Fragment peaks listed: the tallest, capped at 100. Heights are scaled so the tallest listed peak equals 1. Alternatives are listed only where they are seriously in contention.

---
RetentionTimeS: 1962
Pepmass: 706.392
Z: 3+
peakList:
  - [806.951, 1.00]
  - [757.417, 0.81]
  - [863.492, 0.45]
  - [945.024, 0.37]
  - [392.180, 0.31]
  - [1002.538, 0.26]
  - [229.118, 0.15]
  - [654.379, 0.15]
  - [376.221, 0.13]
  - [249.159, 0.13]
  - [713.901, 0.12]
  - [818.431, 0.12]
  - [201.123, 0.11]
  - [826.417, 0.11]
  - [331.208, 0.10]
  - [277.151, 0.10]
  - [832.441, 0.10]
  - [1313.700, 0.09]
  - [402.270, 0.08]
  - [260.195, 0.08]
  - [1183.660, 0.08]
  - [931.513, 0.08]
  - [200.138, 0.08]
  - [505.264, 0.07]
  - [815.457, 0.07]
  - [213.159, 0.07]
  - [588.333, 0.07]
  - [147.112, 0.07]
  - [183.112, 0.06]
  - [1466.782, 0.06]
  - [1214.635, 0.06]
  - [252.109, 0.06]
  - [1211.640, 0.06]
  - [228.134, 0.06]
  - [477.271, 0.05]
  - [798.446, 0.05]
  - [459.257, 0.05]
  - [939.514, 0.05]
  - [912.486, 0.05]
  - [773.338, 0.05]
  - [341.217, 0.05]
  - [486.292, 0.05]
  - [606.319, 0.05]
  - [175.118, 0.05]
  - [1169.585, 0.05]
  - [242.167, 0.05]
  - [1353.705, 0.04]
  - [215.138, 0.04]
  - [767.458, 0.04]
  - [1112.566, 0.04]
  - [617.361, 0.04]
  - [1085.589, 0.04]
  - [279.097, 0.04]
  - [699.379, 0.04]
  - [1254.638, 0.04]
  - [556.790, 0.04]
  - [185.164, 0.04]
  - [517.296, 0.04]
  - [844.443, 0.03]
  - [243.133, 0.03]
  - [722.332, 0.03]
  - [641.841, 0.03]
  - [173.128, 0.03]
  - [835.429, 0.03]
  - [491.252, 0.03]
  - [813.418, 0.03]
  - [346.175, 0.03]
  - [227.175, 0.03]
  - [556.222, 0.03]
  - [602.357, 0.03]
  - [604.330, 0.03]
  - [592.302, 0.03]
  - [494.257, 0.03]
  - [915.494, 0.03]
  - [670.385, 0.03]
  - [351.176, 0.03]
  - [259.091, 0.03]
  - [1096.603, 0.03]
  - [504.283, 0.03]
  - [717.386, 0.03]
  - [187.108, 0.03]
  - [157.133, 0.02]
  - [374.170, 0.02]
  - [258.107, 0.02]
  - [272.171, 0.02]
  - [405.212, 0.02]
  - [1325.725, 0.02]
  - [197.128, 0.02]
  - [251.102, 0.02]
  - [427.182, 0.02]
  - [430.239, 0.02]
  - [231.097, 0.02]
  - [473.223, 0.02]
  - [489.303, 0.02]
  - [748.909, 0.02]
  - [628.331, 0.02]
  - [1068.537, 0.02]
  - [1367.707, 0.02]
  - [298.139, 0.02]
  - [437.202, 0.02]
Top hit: LDYLVSSRPTAVNLADAALK
P(correct): 99%
Molecular formula: C94H157N25O30
Share of listed intensity explained: 64%
Order not fixed by the main ion series: P9-V12, N13-L14
Interpreted peaks: 147.112 = y1; 185.164 = int. LV-CO; 187.108 = int. VS; 200.138 = int. NL-CO; 201.123 = a2; 213.159 = int. LV; 228.134 = int. NL; 229.118 = b2; 249.159 = int. YL-CO; 251.102 = int. DY-CO; 258.107 = int. ADA; 260.195 = y2; 277.151 = int. YL; 279.097 = int. DY; 374.170 = b3-H2O; 376.221 = int. YLV; 392.180 = b3; 402.270 = y4; 430.239 = int. VSSR; 477.271 = a4; 505.264 = b4; 517.296 = y5; 588.333 = y6; 604.330 = b5; 670.385 = y13²⁺; 713.901 = y14²⁺; 748.909 = y15-NH3²⁺; 757.417 = y15²⁺; 806.951 = y16²⁺; 815.457 = y8; 863.492 = y17²⁺; 945.024 = y18²⁺; 1002.538 = y19²⁺; 1183.660 = y12

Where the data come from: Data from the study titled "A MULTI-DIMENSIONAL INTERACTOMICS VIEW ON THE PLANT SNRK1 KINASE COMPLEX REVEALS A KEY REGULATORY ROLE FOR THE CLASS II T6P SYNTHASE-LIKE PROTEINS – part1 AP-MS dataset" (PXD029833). organism=Arabidopsis thaliana. Peptides were generated by digestion with trypsin.